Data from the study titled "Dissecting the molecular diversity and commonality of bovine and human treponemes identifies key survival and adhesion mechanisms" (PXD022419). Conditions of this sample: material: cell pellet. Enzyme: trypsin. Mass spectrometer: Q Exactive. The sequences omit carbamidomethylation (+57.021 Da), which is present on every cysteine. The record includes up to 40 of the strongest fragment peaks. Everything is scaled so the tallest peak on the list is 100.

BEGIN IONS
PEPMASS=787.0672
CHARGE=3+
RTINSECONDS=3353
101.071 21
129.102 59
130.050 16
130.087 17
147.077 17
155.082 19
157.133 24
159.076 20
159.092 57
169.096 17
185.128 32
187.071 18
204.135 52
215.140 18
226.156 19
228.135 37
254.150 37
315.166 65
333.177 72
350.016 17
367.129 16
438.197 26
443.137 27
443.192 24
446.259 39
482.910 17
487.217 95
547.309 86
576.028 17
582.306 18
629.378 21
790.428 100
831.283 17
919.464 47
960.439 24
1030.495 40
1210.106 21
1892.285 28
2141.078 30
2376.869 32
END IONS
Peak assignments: 101.071 immonium Q, 129.102 y_1-H2O, 130.087 y_1-NH3, 155.082 internal PG, 157.133 a_2, 159.076 internal GT, 159.092 immonium W, 185.128 b_2, 187.071 internal EG, 204.135 y_2, 215.140 internal TI, 228.135 internal VQ, 254.150 internal PGV, 315.166 y_3-H2O, 333.177 y_3, 446.259 y_4, 547.309 y_5, 582.306 b_6-H2O, 790.428 y_8, 919.464 y_9, 960.439 b_10, 1030.495 y_10-NH3
Plausible peptides:
1) ALGTWAGSTDPGVVQEGSVTIEGK (confidence 90%)
Theoretical neutral mass: 2358.1703 Da | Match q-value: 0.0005 | Protein: Glucose/galactose-binding lipoprotein (HMPREF9195_01199, A0AA87NS62) | Residues the ladder does not order: A1-L2, G3-D10, P11-Q15, G17-V19, G23-K24